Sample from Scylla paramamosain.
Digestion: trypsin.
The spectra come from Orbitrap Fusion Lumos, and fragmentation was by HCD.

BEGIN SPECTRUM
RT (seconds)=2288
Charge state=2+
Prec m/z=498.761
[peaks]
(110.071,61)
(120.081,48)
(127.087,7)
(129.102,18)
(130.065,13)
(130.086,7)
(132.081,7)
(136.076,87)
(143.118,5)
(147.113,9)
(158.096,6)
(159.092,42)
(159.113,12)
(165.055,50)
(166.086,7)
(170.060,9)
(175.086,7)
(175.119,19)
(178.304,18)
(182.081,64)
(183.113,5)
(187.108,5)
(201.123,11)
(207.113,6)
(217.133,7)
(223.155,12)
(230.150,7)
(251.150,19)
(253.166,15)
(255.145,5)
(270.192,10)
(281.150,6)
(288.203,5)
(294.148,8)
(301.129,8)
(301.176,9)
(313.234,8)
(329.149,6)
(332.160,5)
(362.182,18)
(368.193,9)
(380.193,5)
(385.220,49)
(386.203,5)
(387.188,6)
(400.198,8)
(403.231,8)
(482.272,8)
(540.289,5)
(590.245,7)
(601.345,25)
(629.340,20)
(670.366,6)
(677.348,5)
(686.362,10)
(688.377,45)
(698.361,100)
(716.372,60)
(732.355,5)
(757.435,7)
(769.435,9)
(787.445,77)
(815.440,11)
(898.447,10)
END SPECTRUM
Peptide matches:
1. LRDPFSVY - 99%
Modified residues: none | Explained intensity: 56% | Cleavages seen: 6 of 7 | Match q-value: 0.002 | Source protein: Succinate dehydrogenase [ubiquinone] iron-sulfur subunit, mitochondrial (O3P69_009280, A0AAW0TAL2) | Residues: 252-259 | Protein's organism: Scylla paramamosain | Order not fixed by the main ion series: L1-R2
Labelled peaks: 182.081 = y1 +Y, 281.150 = y2 +V, 270.192 = b2 +LR, 385.220 = b3 +D, 482.272 = b4 +P, 629.340 = b5 +F, 716.372 = b6 +S, 815.440 = b7 +V, 253.166 = b2-NH3, 368.193 = b3-NH3, 698.361 = b6-H2O, 601.345 = a5, 688.377 = a6, 787.445 = a7, 159.113 = internal-SV-CO, 187.108 = internal-SV, 332.160 = internal-PFS, 120.081 = imm. F, 136.076 = imm. Y